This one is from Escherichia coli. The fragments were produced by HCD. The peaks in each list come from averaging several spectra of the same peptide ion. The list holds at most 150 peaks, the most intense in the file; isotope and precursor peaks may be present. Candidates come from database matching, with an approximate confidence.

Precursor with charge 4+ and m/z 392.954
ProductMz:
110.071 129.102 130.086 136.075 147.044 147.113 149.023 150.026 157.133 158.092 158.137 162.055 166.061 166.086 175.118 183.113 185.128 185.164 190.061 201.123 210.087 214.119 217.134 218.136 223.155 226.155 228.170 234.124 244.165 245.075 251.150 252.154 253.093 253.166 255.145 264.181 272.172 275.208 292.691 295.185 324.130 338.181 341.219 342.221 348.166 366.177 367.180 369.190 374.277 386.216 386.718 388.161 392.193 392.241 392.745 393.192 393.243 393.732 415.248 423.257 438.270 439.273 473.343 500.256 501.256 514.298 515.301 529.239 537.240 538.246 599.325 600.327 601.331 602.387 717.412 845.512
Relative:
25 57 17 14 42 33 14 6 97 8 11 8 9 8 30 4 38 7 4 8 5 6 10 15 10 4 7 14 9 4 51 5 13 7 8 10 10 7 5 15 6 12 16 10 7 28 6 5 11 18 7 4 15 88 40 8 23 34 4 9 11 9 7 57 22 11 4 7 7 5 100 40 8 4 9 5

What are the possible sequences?
  LHDYY(diox)KDEVVKK (99%)

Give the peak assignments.
110.07 immonium H, 129.10 y1-H2O, 130.09 y1-NH3, 136.08 immonium Y, 147.11 y1, 223.16 a2, 251.15 b2, 252.15 b2 isotope, 275.21 y2, 292.69 y5-H2O 2+, 338.18 a3, 348.17 b3-H2O, 366.18 b3, 367.18 b3 isotope, 374.28 y3, 423.26 y7 2+, 473.34 y4, 529.24 b4, 602.39 y5, 717.41 y6, 845.51 y7

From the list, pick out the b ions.
b2, b3 and b4.

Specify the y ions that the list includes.
y1, y2, y3, y4, y5, y6 and y7.

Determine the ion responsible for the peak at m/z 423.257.
At m/z 423.257 the ion is y7 2+, which denotes the last 7 residues (KDEVVKK), charge 2+.